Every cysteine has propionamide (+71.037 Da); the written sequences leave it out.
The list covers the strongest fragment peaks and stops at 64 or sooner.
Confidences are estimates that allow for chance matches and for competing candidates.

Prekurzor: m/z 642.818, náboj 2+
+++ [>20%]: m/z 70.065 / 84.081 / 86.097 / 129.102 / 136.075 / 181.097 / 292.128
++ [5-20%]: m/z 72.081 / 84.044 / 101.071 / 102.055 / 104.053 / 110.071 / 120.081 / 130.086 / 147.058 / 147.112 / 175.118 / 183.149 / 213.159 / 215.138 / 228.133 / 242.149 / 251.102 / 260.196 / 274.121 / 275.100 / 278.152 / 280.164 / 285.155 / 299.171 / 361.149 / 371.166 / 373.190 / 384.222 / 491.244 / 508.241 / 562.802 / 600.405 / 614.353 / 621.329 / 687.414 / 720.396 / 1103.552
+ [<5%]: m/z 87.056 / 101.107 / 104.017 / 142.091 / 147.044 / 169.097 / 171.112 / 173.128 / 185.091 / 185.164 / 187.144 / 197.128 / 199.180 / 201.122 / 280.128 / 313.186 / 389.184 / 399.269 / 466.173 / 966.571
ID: YQCVVLTEMK
Confidence: 99%
Mods: only the fixed ones; Chemical formula: C56H93N13O17S2; Intensity explained: 60%; Bond coverage: 7 of 9; Taxon: Homo sapiens; Stretches of unproven order: Y1-Q2, T7-E8
Peaks accounted for: 147.112 y1, 278.152 y2, 508.241 y4, 621.329 y5, 720.396 y6, 292.128 b2, 466.173 b3, 129.102 y1-H2O, 130.086 y1-NH3, 389.184 y3-H2O, 1103.552 y9-H2O, 274.121 b2-H2O, 275.100 b2-NH3, 185.164 VL-CO internal, 187.144 LT-CO internal, 197.128 LT-H2O internal, 213.159 VL internal, 215.138 LT internal, 373.190 CVV internal, 72.081 V immonium, 84.044 E-H2O immonium, 84.081 K-NH3 immonium, 86.097 L/I immonium, 101.071 Q immonium, 101.107 K immonium, 102.055 E immonium, 104.053 M immonium, 136.075 Y immonium

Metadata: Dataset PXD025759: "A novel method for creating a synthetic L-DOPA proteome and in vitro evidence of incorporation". The sample under study is from Homo sapiens. Sample conditions: strain: SH-SY5Y; material: cell lysate tryptic digest (pooled, untreated cells); treatment: none (unconverted control digest); dose: none. Protease used: trypsin. For these measurements the instrument was Q Exactive.